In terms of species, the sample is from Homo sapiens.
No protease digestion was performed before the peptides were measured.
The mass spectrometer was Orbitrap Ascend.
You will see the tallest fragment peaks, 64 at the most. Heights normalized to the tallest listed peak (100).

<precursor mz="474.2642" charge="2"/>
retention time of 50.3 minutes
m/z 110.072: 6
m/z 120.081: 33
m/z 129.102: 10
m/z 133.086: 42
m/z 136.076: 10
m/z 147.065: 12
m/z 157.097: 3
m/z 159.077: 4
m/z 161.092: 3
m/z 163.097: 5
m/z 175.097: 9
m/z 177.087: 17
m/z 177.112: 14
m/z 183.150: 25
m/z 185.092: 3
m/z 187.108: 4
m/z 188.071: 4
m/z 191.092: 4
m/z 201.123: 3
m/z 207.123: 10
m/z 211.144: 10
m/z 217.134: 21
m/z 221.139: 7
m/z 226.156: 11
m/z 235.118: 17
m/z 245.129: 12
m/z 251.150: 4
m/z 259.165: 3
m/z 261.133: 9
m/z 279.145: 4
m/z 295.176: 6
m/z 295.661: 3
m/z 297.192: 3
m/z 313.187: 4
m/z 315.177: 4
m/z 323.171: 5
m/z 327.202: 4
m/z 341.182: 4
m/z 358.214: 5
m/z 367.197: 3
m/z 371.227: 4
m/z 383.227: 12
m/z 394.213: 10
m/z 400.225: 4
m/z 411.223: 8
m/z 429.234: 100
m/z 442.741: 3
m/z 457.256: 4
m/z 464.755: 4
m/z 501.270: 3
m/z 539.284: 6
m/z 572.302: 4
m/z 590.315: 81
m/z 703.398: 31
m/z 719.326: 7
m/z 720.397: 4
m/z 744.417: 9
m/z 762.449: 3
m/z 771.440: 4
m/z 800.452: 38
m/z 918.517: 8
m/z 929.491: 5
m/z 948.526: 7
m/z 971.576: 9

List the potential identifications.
{"FPLPKSTSA": "near certain, 98%"}

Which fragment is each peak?
120.08 -> immonium F; 159.08 -> y2-H2O; 177.09 -> y2; 217.13 -> a2; 245.13 -> b2; 295.18 -> int. PKS-H2O; 295.66 -> y6++; 313.19 -> int. PKS; 358.21 -> b3; 501.27 -> int. PKSTS; 572.30 -> y6-H2O; 590.32 -> y6; 703.40 -> y7; 771.44 -> b7; 800.45 -> y8

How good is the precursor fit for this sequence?
Theory gives m/z 474.2635; the error is then +1.5 ppm.

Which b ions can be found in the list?
b2, b3 and b7.

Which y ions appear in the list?
y2, y6, y7 and y8.